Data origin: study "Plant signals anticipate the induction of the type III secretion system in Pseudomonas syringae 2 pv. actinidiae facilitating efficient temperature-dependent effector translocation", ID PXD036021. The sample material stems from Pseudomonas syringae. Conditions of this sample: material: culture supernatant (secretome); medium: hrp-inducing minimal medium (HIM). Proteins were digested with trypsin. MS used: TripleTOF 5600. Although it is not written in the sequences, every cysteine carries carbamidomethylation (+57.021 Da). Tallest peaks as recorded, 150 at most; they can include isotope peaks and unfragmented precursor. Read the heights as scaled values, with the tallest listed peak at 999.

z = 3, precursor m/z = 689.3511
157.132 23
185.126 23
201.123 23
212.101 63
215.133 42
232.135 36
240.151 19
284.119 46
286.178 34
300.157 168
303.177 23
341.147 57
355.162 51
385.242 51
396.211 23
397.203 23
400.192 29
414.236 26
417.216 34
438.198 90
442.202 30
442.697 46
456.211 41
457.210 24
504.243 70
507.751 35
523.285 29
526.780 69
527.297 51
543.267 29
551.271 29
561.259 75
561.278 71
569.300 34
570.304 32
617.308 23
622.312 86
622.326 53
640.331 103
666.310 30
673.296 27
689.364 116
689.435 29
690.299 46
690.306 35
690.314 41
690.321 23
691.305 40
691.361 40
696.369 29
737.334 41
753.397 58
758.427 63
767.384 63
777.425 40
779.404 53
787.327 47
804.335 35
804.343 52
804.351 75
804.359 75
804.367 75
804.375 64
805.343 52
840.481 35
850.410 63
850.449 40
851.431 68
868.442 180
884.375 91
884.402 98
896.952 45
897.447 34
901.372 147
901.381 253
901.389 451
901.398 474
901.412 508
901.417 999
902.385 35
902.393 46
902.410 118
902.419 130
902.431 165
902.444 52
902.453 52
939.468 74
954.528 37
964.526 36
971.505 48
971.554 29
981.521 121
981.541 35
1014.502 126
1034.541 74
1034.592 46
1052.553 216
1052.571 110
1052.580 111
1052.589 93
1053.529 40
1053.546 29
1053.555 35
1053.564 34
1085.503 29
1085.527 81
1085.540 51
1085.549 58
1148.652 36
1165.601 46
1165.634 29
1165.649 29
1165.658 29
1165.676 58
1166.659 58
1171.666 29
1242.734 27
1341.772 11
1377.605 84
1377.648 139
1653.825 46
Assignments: y3 (303.177), y4 (417.216), y5 (504.243), y6 (561.278), y8 (804.359), y9 (901.412), y10 (1014.502), y10++ (507.751), y11 (1085.527), y11++ (543.267), y17 (1653.825), b2 (185.126), b3 (300.157), b7 (696.369), b8 (767.384), b9 (868.442), b10 (981.521), b11 (1052.571), b12 (1165.649), y4-NH3 (400.192), y7-NH3 (673.296), y8-NH3 (787.327), y9-NH3 (884.375), y9-H2O++ (442.202), y9-NH3++ (442.697), b11-H2O (1034.541), a2 (157.132), ATI internal (286.178), PNE internal (341.147), PEGA internal (355.162), PEGAT internal (456.211), PEGAT internal iso1 (457.210)
Leading candidate: LADLPEGATIAIPNEGSNAGR
Certainty: 0.80
Other candidates: IADLPEGATIAIPNEGSNAGR (0.20)
Measured neutral mass: 2065.031 Da